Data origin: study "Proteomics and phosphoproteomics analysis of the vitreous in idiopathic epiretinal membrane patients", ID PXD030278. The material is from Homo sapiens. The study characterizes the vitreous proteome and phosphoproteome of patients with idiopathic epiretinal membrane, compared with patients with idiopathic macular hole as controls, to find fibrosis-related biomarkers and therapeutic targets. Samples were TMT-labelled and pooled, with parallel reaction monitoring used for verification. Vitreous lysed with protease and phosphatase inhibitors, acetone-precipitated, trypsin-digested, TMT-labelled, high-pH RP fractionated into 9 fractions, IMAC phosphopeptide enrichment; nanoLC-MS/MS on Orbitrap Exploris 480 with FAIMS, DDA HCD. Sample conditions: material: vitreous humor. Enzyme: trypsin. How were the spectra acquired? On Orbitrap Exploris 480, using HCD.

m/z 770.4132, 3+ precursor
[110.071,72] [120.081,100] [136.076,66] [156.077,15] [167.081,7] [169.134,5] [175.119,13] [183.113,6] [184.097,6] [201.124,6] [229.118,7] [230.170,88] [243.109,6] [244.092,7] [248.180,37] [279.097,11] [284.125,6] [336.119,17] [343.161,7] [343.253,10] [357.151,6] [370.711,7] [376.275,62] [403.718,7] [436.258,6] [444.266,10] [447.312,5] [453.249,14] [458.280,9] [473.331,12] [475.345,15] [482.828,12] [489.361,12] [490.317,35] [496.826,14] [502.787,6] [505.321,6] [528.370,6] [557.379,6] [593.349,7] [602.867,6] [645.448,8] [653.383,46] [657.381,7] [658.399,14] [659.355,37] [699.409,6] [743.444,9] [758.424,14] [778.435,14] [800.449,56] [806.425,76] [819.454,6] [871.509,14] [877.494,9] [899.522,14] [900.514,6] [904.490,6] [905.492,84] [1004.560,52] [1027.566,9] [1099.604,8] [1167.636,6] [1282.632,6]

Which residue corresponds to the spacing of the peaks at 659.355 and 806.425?
Difference 147.070, in line with phenylalanine (F) (residue mass 147.068).

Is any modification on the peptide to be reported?
Yes, list a TMT 6/10/11-plex tag on the N-terminus and a TMT 6/10/11-plex tag on K17.

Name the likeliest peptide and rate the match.
[TMT6plex]-VDGTGFVVYDGAVFYNK[TMT6plex], 99%

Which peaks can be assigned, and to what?
376.28 -> y1 | 490.32 -> y2 | 653.38 -> y3 | 800.45 -> y4 | 899.52 -> y5 | 1027.57 -> y7 | 444.27 -> b2 | 659.36 -> b5 | 806.43 -> b6 | 905.49 -> b7 | 1004.56 -> b8 | 1167.64 -> b9 | 778.44 -> a6 | 877.49 -> a7 | 244.09 -> int. DGA | 279.10 -> int. YD | 336.12 -> int. YDG | 343.16 -> int. DGAV | 120.08 -> immonium F | 136.08 -> immonium Y | 230.17 -> tag ion

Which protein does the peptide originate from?
Adhesion G protein-coupled receptor L1 (ADGRL1, O94910), residues 211 to 227.

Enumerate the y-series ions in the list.
y1, y2, y3, y4, y5 and y7.

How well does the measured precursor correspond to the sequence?
Using the theoretical m/z of 770.4121, one obtains an error of +1.4 ppm.